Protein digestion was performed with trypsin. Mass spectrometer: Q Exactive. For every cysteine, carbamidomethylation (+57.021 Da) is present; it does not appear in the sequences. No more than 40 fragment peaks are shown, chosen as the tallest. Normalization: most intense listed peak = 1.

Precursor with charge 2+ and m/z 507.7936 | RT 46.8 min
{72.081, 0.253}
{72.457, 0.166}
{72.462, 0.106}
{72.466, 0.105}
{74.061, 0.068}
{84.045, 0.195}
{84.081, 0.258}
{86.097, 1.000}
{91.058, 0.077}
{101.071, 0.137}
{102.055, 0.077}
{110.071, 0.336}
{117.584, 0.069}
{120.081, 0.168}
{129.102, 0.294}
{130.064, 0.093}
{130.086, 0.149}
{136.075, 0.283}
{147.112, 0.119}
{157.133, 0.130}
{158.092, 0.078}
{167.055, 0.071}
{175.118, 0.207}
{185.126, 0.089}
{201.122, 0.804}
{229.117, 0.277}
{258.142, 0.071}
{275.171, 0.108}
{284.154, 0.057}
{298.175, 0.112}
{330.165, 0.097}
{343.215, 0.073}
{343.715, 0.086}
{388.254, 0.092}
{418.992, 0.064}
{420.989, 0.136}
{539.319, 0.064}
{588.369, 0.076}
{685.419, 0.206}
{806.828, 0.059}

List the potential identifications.
1. DLTPSLIQK [0.99]

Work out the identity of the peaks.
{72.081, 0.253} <?>
{72.457, 0.166} <?>
{72.462, 0.106} <?>
{72.466, 0.105} <?>
{74.061, 0.068} <imm. T>
{84.045, 0.195} <imm. Q-NH3>
{84.081, 0.258} <imm. K-NH3>
{86.097, 1.000} <imm. L/I>
{91.058, 0.077} <?>
{101.071, 0.137} <imm. Q>
{102.055, 0.077} <?>
{110.071, 0.336} <?>
{117.584, 0.069} <?>
{120.081, 0.168} <?>
{129.102, 0.294} <y1-H2O>
{130.064, 0.093} <?>
{130.086, 0.149} <y1-NH3>
{136.075, 0.283} <?>
{147.112, 0.119} <y1>
{157.133, 0.130} <?>
{158.092, 0.078} <?>
{167.055, 0.071} <?>
{175.118, 0.207} <?>
{185.126, 0.089} <?>
{201.122, 0.804} <a2>
{229.117, 0.277} <b2>
{258.142, 0.071} <y2-NH3>
{275.171, 0.108} <y2>
{284.154, 0.057} <?>
{298.175, 0.112} <internal PSL>
{330.165, 0.097} <b3>
{343.215, 0.073} <y6 2+>
{343.715, 0.086} <?>
{388.254, 0.092} <y3>
{418.992, 0.064} <?>
{420.989, 0.136} <?>
{539.319, 0.064} <internal PSLIQ>
{588.369, 0.076} <y5>
{685.419, 0.206} <y6>
{806.828, 0.059} <?>

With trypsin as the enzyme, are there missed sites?
No missed cleavages.

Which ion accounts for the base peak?
The ion imm. L/I accounts for m/z 86.097: the immonium ion of leucine or isoleucine.

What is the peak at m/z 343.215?
m/z: 343.215 | Ion: y6 2+ | Description: the last 6 residues (PSLIQK), charge 2+